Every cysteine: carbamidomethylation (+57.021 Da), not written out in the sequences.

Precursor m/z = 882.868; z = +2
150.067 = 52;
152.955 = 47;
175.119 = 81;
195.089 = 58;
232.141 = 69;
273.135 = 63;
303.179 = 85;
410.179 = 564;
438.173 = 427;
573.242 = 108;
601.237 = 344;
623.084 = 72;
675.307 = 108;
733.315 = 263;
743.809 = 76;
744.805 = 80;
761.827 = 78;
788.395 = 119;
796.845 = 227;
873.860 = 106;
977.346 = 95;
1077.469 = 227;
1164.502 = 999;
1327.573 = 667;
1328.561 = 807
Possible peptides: {"GDAGHYSCEIENEAGR": "confident"}
Mods: only the fixed ones | Molecular formula: C70H105N23O29S | Source protein: Titin (Ttn, A2ASS6) | Protein positions: 6939-6954 | Protein's organism: Mus musculus | Neutral mass: 1763.721 Da
Peaks accounted for:
1164.502,y10
1327.573,y11
410.179,a5
438.173,b5
601.237,b6
796.845,y14++
1077.469,y9
788.395,y7
573.242,a6
675.307,y6
873.860,p-H2O++
977.346,b9
303.179,y3
175.119,y1
232.141,y2
195.089,internal GH

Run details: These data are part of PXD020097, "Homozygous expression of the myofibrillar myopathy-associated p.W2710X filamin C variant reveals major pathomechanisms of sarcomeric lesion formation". Sample organism: Mus musculus. Experimental condition: material: soleus muscle fiber sarcoplasm, laser-microdissected; extract: tryptic digest. Digest: trypsin. For these measurements the instrument was Q Exactive.